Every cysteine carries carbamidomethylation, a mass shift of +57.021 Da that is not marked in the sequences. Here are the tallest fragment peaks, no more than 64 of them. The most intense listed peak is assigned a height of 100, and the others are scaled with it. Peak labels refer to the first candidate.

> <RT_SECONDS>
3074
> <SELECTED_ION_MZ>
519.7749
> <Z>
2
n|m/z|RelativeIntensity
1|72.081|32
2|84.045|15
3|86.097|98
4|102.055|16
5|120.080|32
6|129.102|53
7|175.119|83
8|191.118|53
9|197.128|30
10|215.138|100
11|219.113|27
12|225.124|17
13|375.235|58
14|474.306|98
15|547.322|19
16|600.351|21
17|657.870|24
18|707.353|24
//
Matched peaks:
- imm V, 72.081
- imm L/I, 86.097
- imm F, 120.080
- y1, 175.119
- a2, 191.118
- b2, 219.113
- y5, 547.322
- y6, 707.353
Ranked matches:
1. AFLCTTVAR [0.99]
Modifications: only the fixed ones; Chemical formula: C45H75N13O13S; Mass error: +2.4 ppm; Matched intensity: 46%; Cleavages seen: 4 of 8; Protein: Diaminopimelate decarboxylase (lysA, A0ACD4B2F0); Position in protein: 95-103; Neutral mass: 1037.535 Da; Order taken from the database: A1-F2, T5-A8

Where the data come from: This one is from Microbacterium sp. Proteins were cut into peptides with trypsin. Measured on Q Exactive HF.